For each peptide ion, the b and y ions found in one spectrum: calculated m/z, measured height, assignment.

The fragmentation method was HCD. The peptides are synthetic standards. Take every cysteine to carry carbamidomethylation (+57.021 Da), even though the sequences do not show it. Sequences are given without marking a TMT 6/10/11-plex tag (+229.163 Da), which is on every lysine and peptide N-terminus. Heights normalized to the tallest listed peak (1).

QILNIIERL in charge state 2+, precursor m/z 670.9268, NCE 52
- 132.1019 [0.02] [y1]
- 288.2030 [0.17] [y2]
- 358.2288 [1.00] [b1]
- 417.2456 [0.10] [y3]
- 471.3128 [0.66] [b2]
- 530.3297 [0.08] [y4]
- 584.3969 [0.43] [b3]
- 643.4138 [0.02] [y5]
- 698.4398 [0.65] [b4]
- 757.4567 [0.07] [y6]
- 811.5239 [0.05] [b5]
- 870.5407 [0.06] [y7]

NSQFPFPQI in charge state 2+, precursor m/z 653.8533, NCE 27
- 260.1605 [0.04] [y2]
- 344.2131 [0.01] [b1]
- 357.2133 [0.98] [y3]
- 504.2816 [0.01] [y4]
- 559.3038 [0.12] [b3]
- 601.3344 [0.08] [y5]
- 706.3721 [0.42] [b4]
- 803.4249 [0.04] [b5]
- 950.4933 [1.00] [b6]

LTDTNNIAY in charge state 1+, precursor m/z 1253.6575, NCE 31
- 343.2543 [0.17] [b1]
- 444.3019 [0.12] [b2]
- 559.3289 [0.60] [b3]
- 660.3766 [0.15] [b4]
- 774.4195 [0.29] [b5]
- 888.4624 [1.00] [b6]
- 1001.5465 [0.48] [b7]
- 1072.5836 [0.29] [b8]

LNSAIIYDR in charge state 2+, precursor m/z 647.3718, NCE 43
- 175.1190 [1.00] [y1]
- 290.1459 [0.06] [y2]
- 343.2543 [0.18] [b1]
- 453.2092 [0.09] [y3]
- 457.2972 [0.12] [b2]
- 544.3292 [0.27] [b3]
- 566.2933 [0.07] [y4]
- 615.3663 [0.70] [b4]
- 679.3774 [0.03] [y5]
- 728.4504 [0.45] [b5]
- 750.4145 [0.05] [y6]
- 837.4465 [0.06] [y7]
- 841.5345 [0.09] [b6]
- 951.4894 [0.12] [y8]

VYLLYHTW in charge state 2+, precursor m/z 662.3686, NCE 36
- 205.0972 [0.07] [y1]
- 306.1448 [0.09] [y2]
- 329.2386 [0.12] [b1]
- 443.2037 [0.04] [y3]
- 492.3019 [0.24] [b2]
- 509.7998 [0.04] [b6(2+)]
- 560.3236 [0.11] [b7(2+)]
- 605.3860 [0.64] [b3]
- 718.4701 [1.00] [b4]
- 881.5334 [0.58] [b5]
- 1018.5923 [0.01] [b6]

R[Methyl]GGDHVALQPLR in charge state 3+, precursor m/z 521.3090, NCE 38
- 175.1190 [0.15] [y1]
- 288.2030 [0.01] [y2]
- 315.1821 [1.00] [b4(2+)]
- 383.7115 [0.33] [b5(2+)]
- 385.2558 [0.12] [y3]
- 433.2457 [0.13] [b6(2+)]
- 468.7643 [0.16] [b7(2+)]
- 513.3143 [0.07] [y4]
- 525.3063 [0.08] [b8(2+)]
- 589.3356 [0.08] [b9(2+)]
- 626.3984 [0.13] [y5]
- 629.3568 [0.10] [b4]
- 697.4355 [0.29] [y6]
- 766.4158 [0.08] [b5]
- 796.5040 [0.07] [y7]
- 933.5629 [0.17] [y8]

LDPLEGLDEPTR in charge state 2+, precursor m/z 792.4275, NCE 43
- 175.1190 [0.41] [y1]
- 276.1666 [0.03] [y2]
- 343.2543 [0.29] [b1]
- 373.2194 [0.71] [y3]
- 458.2812 [1.00] [b2]
- 502.2620 [0.52] [y4]
- 555.3340 [0.08] [b3]
- 617.2889 [0.03] [y5]
- 668.4180 [0.07] [b4]
- 787.3945 [0.10] [y7]
- 797.4606 [0.05] [b5]
- 854.4821 [0.06] [b6]
- 916.4371 [0.02] [y8]
- 967.5662 [0.01] [b7]
- 1029.5211 [0.01] [y9]
- 1082.5931 [0.05] [b8]
- 1126.5739 [0.26] [y10]
- 1211.6357 [0.01] [b9]

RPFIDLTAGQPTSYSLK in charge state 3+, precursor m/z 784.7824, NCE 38
- 376.2757 [1.00] [y1]
- 386.2713 [0.15] [b1]
- 429.7554 [1.00] [b5(2+)]
- 486.2974 [0.17] [b6(2+)]
- 489.3598 [0.44] [y2]
- 512.7974 [0.07] [y7(2+)]
- 536.8213 [0.42] [b7(2+)]
- 572.3398 [0.19] [b8(2+)]
- 576.3918 [0.75] [y3]
- 600.8505 [0.41] [b9(2+)]
- 664.8798 [0.56] [b10(2+)]
- 691.3799 [0.10] [y11(2+)]
- 739.4551 [0.32] [y4]
- 826.4872 [0.59] [y5]
- 858.5035 [0.41] [b5]
- 927.5349 [0.31] [y6]
- 971.5876 [0.10] [b6]
- 1024.5876 [0.51] [y7]
- 1072.6353 [0.07] [b7]
- 1143.6724 [0.05] [b8]
- 1200.6938 [0.27] [b9]
- 1209.6677 [0.10] [y9]
- 1328.7524 [0.25] [b10]